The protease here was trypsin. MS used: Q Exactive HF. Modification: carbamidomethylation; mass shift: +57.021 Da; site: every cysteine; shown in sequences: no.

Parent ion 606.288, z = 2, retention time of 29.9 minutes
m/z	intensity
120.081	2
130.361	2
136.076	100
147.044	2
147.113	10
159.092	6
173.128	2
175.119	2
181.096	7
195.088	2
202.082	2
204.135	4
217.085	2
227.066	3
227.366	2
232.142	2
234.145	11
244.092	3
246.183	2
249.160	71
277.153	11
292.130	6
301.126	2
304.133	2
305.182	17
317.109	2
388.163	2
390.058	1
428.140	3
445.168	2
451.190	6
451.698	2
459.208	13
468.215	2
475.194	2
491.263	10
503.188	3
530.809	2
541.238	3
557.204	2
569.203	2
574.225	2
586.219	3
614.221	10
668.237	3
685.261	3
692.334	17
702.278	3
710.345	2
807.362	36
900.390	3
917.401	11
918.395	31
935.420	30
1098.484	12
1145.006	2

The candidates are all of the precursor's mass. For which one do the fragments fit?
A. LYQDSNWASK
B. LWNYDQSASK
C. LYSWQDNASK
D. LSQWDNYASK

A, that is, LYQDSNWASK. b and y ion matches: 10 for A, 4 for B, 7 for C and 4 for D.

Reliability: 0.99
Fragment annotation: 136.076 -> imm Y, 249.160 -> a2, 807.362 -> y7, 918.395 -> y8-NH3, 935.420 -> y8, 305.182 -> y3, 692.334 -> y6, 459.208 -> y8-H2O^2, 1098.484 -> y9, 234.145 -> y2, 277.153 -> b2, 147.113 -> y1, 491.263 -> y4, 292.130 -> internal YQ, 159.092 -> imm W, 541.238 -> y9-NH3^2, 503.188 -> internal DSNW, 244.092 -> internal QD, 388.163 -> internal SNW, 468.215 -> y8^2, 317.109 -> internal DSN, 445.168 -> internal QDSN, 202.082 -> internal SN